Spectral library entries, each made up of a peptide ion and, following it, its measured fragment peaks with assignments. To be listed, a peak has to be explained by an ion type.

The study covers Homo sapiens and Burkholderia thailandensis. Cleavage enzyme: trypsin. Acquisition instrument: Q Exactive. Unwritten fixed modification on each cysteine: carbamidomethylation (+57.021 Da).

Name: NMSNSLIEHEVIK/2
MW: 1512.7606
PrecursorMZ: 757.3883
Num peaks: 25
104.05 13 Imm-M
129.10 31 y1-H2O
130.09 29 y1-NH3
147.11 55 y1
202.08 12 int. SN
218.10 100 a2
229.06 21 b2-NH3
246.09 94 b2
260.20 31 y2
315.11 18 b3-H2O
333.12 20 b3
359.27 12 y3
488.31 17 y4
625.37 35 y5
634.85 39 y11 2+
700.37 14 y12 2+
700.87 15 y12 2+ isotope
748.88 29 prec-NH3 2+
754.41 47 y6
867.49 57 y7
980.58 27 y8
1067.61 38 y9
1181.66 33 y10
1254.59 14 b11
1268.69 61 y11
ID confidence: 99%